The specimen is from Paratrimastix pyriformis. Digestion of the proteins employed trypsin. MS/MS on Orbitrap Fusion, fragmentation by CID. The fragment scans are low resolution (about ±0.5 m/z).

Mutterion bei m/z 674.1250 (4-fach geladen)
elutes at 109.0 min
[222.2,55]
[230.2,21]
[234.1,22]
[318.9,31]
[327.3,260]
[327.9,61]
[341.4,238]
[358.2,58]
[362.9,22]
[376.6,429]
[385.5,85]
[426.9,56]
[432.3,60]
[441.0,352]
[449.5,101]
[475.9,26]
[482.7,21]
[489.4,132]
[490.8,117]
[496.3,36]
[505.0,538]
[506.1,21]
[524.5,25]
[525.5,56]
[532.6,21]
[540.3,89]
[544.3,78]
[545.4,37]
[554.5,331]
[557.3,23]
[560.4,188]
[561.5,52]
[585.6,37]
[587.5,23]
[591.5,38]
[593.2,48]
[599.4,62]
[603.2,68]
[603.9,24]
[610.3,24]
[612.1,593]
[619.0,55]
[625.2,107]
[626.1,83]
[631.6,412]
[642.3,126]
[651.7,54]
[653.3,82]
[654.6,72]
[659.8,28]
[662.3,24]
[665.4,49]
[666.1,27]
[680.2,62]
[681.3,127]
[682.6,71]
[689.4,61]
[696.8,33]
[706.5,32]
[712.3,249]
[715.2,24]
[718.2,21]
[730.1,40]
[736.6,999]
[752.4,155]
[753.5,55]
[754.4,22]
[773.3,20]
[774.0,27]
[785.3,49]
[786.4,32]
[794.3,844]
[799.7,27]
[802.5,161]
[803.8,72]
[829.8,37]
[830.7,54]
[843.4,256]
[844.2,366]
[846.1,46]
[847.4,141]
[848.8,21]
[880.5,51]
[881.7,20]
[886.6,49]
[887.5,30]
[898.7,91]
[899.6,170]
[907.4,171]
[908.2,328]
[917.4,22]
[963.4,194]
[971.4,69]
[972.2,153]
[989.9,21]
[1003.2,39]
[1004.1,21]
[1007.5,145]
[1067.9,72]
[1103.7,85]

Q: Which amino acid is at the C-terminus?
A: K = lysine.

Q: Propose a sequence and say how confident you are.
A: [TMT6plex]-QWHAQQVDIGIRDDLEALK[TMT6plex], probability 99%

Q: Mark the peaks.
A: 341.4 -> b3²⁺, 376.6 -> b4²⁺, 441.0 -> b5²⁺, 489.4 -> y2, 505.0 -> b6²⁺, 544.3 -> b2, 545.4 -> b2 M+1, 554.5 -> b7²⁺, 560.4 -> y3, 561.5 -> y3 M+1, 612.1 -> b8²⁺, 631.6 -> b14³⁺, 653.3 -> a3, 681.3 -> b3, 689.4 -> y4, 712.3 -> b16³⁺, 736.6 -> y11²⁺, 752.4 -> b4, 794.3 -> y12²⁺, 802.5 -> y5, 843.4 -> y13²⁺, 880.5 -> b5, 898.7 -> y14-H2O²⁺, 907.4 -> y14²⁺, 1007.5 -> y16²⁺

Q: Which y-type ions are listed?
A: y2, y3, y4, y5, y11, y12, y13, y14 and y16.

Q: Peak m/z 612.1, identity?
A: m/z 612.1 represents b8²⁺, namely the first 8 residues (QWHAQQVD), charge 2+.

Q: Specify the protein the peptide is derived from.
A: 40S ribosomal protein S18 (PAPYR_10026, A0ABQ8U6V7), residues 153 to 171.